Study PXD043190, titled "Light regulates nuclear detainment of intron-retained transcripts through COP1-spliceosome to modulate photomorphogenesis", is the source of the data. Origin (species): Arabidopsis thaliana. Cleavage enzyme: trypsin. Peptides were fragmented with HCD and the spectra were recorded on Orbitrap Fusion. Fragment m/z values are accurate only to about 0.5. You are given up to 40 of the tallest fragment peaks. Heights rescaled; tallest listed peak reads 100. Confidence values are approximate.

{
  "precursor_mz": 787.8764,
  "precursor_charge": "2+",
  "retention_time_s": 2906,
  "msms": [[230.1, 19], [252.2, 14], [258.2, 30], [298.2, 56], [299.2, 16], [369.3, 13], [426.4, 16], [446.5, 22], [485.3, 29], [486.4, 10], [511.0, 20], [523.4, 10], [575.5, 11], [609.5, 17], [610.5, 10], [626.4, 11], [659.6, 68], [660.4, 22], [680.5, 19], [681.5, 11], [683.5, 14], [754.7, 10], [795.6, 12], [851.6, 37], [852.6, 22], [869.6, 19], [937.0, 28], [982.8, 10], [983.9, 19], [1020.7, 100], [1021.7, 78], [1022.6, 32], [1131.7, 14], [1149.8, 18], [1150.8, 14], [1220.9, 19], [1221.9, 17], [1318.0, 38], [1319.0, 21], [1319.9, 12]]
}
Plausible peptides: {"AWPAEPQDAYGLEK": "high"}
PTMs: none
Molecular formula: C72H103N17O23
Calculated mass: 1573.7413 Da
Precursor mass error: -1.9 ppm
Bond coverage: 8 of 13
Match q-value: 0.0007
From protein: GDP-mannose 3,5-epimerase (At5g28840, Q93VR3)
Organism: Arabidopsis thaliana
Observed mass: 1573.738 Da
Order not shown by the fragments: A1-W2, P6-Q7, G11-K14
Identified fragments: 258.2 is b2, 426.4 is b4, 446.5 is y4, 511.0 is y9(2+), 575.5 is y10(2+), 609.5 is y5, 659.6 is y12(2+), 680.5 is y6, 681.5 is y6+i, 795.6 is y7, 1020.7 is y9, 1021.7 is y9+i, 1131.7 is y10-H2O, 1149.8 is y10, 1150.8 is y10+i, 1220.9 is y11, 1221.9 is y11+i, 1318.0 is y12, 1319.0 is y12+i